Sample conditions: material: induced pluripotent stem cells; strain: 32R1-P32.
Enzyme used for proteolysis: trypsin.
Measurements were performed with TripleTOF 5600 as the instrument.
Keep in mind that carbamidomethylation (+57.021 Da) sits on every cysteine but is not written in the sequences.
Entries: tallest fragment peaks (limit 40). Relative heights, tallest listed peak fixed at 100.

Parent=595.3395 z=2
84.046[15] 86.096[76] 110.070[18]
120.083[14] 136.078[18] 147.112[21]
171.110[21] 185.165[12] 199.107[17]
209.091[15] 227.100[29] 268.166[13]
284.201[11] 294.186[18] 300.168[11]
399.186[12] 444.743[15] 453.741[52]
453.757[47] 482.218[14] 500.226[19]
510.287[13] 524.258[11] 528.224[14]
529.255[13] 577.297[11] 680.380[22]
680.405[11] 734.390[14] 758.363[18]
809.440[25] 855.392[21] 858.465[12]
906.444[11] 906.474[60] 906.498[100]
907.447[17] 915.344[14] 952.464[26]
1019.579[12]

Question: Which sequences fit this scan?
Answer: GIIPETATLFK (very high, 99%)

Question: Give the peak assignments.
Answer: 147.112 y1; 294.186 y2; 680.405 y6; 809.440 y7; 906.498 y8; 453.757 y8^2+; 1019.579 y9; 171.110 b2; 284.201 b3; 510.287 b5; 444.743 y8-H2O^2+; 399.186 internal PETA; 84.046 immonium E-H2O; 86.096 immonium L/I; 120.083 immonium F

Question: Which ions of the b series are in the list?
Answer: b2, b3 and b5.

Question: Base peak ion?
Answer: The peak at m/z 906.498 comes from y8, that is, the last 8 residues (PETATLFK), charge 1+.

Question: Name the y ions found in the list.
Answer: y1, y2, y6, y7, y8 and y9.

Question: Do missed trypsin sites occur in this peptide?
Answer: No.